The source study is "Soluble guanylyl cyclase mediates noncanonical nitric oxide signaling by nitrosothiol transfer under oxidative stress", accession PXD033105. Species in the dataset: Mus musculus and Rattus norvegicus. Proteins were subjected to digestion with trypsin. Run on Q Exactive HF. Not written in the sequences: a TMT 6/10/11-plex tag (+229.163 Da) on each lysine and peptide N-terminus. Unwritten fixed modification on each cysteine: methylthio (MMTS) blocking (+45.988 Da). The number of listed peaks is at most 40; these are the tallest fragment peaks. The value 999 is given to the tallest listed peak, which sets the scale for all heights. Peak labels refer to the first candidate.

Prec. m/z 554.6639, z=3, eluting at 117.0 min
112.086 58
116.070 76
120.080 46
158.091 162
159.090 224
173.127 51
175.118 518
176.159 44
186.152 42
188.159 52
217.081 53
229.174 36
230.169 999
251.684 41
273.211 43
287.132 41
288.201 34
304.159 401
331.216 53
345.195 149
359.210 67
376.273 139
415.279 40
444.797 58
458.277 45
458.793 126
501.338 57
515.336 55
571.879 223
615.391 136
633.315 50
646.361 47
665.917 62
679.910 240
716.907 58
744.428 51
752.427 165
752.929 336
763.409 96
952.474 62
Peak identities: 175.118 y1 +R, 304.159 y2 +E, 633.315 y5 +LSE, 359.210 b1 +E, 415.279 b3 2+ +KL, 458.793 b4 2+ +S, 515.336 b5 2+ +I, 571.879 b6 2+ +L, 615.391 b7 2+ +S, 679.910 b8 2+ +E, 744.428 b9 2+ +E, 158.091 y1-NH3, 287.132 y2-NH3, 331.216 a1, 217.081 SE internal, 112.086 immonium R-NH3, 230.169 cleaved tag
First choice: EKLSILSEER
Confidence: very strong
Mods: only the fixed ones; Elemental formula: C67[13C]8H130N16[15N]2O23; Error: -4.0 ppm; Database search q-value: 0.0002; Neutral mass: 1660.970 Da